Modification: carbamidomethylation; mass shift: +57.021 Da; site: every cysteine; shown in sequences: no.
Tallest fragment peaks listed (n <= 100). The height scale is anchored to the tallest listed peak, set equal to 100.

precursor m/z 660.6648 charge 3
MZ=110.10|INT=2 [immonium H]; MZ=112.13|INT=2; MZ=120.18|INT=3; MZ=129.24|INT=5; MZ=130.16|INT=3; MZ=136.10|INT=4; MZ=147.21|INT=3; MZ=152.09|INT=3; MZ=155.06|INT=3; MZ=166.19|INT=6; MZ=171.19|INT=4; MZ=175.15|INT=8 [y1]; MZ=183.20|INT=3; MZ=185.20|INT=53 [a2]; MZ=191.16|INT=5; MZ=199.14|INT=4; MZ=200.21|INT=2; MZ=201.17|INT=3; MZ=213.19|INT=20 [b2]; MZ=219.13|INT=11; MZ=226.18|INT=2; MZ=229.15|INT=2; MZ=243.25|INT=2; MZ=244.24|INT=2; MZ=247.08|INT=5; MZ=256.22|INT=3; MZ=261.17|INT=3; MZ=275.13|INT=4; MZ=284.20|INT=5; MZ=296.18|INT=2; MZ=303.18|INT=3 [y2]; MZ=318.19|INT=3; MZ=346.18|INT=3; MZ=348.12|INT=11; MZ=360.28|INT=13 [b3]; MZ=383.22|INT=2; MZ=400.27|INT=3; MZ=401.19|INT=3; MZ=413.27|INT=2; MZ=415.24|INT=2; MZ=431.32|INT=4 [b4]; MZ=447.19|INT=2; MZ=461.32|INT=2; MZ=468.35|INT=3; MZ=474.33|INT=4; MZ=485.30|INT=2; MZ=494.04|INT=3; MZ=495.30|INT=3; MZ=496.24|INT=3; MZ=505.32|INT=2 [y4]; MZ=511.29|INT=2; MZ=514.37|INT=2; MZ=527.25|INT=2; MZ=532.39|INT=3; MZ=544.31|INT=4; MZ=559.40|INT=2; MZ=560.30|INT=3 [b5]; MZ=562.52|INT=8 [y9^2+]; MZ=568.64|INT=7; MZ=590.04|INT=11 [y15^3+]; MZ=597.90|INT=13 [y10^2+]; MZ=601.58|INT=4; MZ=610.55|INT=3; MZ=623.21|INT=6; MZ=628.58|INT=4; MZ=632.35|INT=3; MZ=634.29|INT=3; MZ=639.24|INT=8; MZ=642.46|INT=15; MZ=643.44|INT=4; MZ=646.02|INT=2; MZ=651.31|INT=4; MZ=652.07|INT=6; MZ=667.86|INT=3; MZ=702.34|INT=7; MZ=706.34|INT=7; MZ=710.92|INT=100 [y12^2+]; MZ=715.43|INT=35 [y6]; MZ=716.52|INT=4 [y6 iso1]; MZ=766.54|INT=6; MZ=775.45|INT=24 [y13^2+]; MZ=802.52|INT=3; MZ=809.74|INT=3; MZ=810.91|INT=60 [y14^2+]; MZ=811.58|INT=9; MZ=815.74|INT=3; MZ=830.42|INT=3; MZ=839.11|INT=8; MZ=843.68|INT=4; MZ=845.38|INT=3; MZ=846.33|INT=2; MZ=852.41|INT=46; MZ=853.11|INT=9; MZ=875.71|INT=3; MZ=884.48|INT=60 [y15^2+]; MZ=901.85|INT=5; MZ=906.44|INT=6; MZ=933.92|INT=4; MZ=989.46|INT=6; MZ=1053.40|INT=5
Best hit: LVM[Oxidation]AEPEAHRDPLAMQR [confident, 99%]
Modified residues: oxidation on M3; Molecular formula: C83H138N26O26S2; Bonds covered: 10 of 16; Stretches of unproven order: L1-V2, P6-E7, H9-D11, P12-L13, A14-M15

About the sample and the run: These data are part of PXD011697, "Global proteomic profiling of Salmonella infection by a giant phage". The sample is from Salmonella phage SPN3US. Recorded for this sample: material: cells; medium: M9CA medium with glucose. The digestion used trypsin. These spectra were measured on Orbitrap Fusion Lumos. Fragments were measured at unit resolution, so match them within 0.5 m/z.